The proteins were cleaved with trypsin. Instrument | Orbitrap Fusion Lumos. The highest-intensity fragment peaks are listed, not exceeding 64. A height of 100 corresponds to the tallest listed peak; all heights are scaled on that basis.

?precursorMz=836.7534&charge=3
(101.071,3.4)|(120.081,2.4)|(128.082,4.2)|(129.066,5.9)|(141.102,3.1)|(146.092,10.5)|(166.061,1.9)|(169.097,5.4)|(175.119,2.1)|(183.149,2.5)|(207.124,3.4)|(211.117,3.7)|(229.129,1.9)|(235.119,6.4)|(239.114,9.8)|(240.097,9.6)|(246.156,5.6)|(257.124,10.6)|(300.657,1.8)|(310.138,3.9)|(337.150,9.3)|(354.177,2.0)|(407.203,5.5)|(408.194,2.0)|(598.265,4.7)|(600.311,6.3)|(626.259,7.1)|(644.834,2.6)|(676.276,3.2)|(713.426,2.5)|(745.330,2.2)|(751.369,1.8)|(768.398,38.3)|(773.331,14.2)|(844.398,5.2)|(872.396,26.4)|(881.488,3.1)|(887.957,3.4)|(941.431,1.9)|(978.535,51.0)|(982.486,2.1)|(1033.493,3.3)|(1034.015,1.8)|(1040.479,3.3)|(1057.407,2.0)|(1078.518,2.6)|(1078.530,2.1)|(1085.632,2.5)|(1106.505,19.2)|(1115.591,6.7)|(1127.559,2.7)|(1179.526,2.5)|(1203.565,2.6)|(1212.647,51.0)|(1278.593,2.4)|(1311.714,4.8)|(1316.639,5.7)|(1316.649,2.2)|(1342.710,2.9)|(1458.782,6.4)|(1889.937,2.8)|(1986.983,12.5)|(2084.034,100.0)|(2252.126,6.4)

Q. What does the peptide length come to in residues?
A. 24 residues.

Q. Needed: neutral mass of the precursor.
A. Result 2507.238 Da; calc: (m/z − 1.00728) × 3.

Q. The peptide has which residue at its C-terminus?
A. The residue is arginine (R).

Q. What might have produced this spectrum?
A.
* QQPAPPDC(cam)GVFVPHPLPAPAGEAR (firm)

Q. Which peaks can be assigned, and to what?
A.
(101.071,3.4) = a1|(120.081,2.4) = immonium F|(128.082,4.2) = ?|(129.066,5.9) = int AG|(141.102,3.1) = int PA-28|(146.092,10.5) = ?|(166.061,1.9) = ?|(169.097,5.4) = int PA|(175.119,2.1) = y1|(183.149,2.5) = ?|(207.124,3.4) = int PH-28|(211.117,3.7) = ?|(229.129,1.9) = a2|(235.119,6.4) = int PH|(239.114,9.8) = b2-18|(240.097,9.6) = b2-17|(246.156,5.6) = y2|(257.124,10.6) = b2|(300.657,1.8) = y6^2|(310.138,3.9) = int PPD|(337.150,9.3) = b3-17|(354.177,2.0) = b3|(407.203,5.5) = b4-18|(408.194,2.0) = ?|(598.265,4.7) = ?|(600.311,6.3) = y6|(626.259,7.1) = int PPDC(cam)GV|(644.834,2.6) = ?|(676.276,3.2) = int PDC(cam)GVF|(713.426,2.5) = ?|(745.330,2.2) = ?|(751.369,1.8) = y8-17|(768.398,38.3) = y8|(773.331,14.2) = ?|(844.398,5.2) = ?|(872.396,26.4) = ?|(881.488,3.1) = y9|(887.957,3.4) = y17^2|(941.431,1.9) = ?|(978.535,51.0) = y10|(982.486,2.1) = ?|(1033.493,3.3) = ?|(1034.015,1.8) = y20-17^2|(1040.479,3.3) = ?|(1057.407,2.0) = ?|(1078.518,2.6) = ?|(1078.530,2.1) = ?|(1085.632,2.5) = ?|(1106.505,19.2) = ?|(1115.591,6.7) = y11|(1127.559,2.7) = ?|(1179.526,2.5) = b11-18|(1203.565,2.6) = ?|(1212.647,51.0) = y12|(1278.593,2.4) = b12-18|(1311.714,4.8) = y13|(1316.639,5.7) = ?|(1316.649,2.2) = ?|(1342.710,2.9) = ?|(1458.782,6.4) = y14|(1889.937,2.8) = y18|(1986.983,12.5) = y19|(2084.034,100.0) = y20|(2252.126,6.4) = y22